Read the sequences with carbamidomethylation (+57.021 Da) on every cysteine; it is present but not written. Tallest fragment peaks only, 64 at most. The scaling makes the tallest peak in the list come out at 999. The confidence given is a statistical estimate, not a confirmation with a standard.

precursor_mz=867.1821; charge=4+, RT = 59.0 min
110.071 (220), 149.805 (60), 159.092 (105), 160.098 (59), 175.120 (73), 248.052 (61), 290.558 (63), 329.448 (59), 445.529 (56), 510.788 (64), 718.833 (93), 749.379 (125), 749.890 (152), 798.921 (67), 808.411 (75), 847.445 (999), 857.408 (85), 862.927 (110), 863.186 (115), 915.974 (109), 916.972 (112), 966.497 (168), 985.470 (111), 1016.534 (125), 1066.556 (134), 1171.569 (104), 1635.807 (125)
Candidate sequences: {"EVNRETQQWYTVTHPVPTPRPGACITNSAR": 0.90}
Modifications: only the fixed ones
Elemental formula: C149H233N47O47S
Monoisotopic mass: 3464.7008 Da
Precursor mass error: -0.4 ppm
Intensity explained: 73%
Bonds covered: 10 of 29
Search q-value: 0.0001
Residues whose order the peaks leave open: E1-Q7, T11-V12, P17-A29
Peak assignments:
110.071 220 H immonium
149.805 60 unassigned
159.092 105 W immonium
160.098 59 unassigned
175.120 73 y1
248.052 61 unassigned
290.558 63 unassigned
329.448 59 unassigned
445.529 56 unassigned
510.788 64 unassigned
718.833 93 unassigned
749.379 125 y14++
749.890 152 unassigned
798.921 67 y15++
808.411 75 unassigned
847.445 999 y16++
857.408 85 b7
862.927 110 precursor-NH3++++
863.186 115 precursor-NH3++++ isotope
915.974 109 y17++
916.972 112 unassigned
966.497 168 y18++
985.470 111 b8
1016.534 125 unassigned
1066.556 134 y20++
1171.569 104 b9
1635.807 125 b13

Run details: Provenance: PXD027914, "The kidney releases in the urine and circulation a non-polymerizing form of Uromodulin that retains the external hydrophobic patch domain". The biological source of the sample is Homo sapiens. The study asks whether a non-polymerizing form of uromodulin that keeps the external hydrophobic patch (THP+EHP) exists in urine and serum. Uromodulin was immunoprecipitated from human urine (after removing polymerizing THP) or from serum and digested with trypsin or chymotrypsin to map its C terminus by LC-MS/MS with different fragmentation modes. Sample conditions: material: urine; method: Orbitrap Exploris 480, FAIMS 3 compensation voltages, 180 min gradient. Proteins were digested with trypsin. Acquired with HCD fragmentation.